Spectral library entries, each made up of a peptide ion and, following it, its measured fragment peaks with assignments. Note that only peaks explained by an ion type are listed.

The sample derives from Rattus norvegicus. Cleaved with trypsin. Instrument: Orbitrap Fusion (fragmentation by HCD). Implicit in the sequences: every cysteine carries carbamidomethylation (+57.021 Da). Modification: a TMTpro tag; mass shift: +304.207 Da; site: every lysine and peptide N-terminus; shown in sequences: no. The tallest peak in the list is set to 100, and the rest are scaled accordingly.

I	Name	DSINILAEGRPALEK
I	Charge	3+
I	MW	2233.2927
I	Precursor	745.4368
      m/z    height Annotation
=============================
  305.214        66 cleaved tag
  420.241        60        b1
  451.320       100        y1
  507.273        24        b2
  537.833        35    y7(2+)
  580.362        23        y2
  620.357        25        b3
  734.400        62        b4
  847.484        45        b5
  861.536        42        y5
  960.569        20        b6
//
P(correct): 99%

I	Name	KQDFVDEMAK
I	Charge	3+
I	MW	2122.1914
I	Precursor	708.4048
      m/z    height Annotation
=============================
  120.081        15 immonium F
  305.215        61 cleaved tag
  451.320       100        y1
  490.805        90    b3(2+)
  522.357        44        y2
  564.339        26    b4(2+)
  653.398        21        y3
  671.387        53    b6(2+)
  735.909        32    b7(2+)
  782.440        29        y4
  801.429        15    b8(2+)
  897.467        30        y5
//
P(correct): 99%